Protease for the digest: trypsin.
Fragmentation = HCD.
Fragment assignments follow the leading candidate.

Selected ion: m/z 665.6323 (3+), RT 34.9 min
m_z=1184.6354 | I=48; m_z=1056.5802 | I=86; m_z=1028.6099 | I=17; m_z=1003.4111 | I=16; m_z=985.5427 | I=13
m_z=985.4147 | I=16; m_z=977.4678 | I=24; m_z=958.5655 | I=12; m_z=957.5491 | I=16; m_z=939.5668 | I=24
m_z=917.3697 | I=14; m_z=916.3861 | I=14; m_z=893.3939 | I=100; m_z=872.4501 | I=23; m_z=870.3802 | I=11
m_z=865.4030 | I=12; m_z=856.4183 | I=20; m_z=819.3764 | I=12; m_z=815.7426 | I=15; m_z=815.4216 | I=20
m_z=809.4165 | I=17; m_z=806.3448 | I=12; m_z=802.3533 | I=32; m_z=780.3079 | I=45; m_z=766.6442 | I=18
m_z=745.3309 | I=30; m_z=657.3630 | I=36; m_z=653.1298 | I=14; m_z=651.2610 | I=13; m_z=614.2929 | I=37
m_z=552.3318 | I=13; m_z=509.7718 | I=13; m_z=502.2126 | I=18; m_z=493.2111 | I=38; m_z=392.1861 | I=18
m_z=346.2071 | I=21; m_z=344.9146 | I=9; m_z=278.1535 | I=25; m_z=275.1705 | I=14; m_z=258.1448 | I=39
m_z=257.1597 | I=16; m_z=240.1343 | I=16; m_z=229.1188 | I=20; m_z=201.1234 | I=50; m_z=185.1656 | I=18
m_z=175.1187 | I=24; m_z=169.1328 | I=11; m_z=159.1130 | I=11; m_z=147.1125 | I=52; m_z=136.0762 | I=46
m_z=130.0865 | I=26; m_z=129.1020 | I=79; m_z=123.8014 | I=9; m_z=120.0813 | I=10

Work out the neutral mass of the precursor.
1993.875 Da, which is the difference m/z − 1.00728 multiplied by 3.

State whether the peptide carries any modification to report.
Yes, the peptide has deamidation on N14.

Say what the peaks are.
y1 147.1125 | y2 278.1535 | y5 651.2610 | y6 780.3079 | y7 893.3939 | b5 614.2929 | b6 745.3309 | b7 802.3533 | b8 916.3861 | b9 1003.4111 | b9++ 502.2126 | y1-H2O 129.1020 | y1-NH3 130.0865 | b9-H2O 985.4147 | b9-H2O++ 493.2111

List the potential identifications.
NRDVEMGNSVIEEN(deam)EMK 95%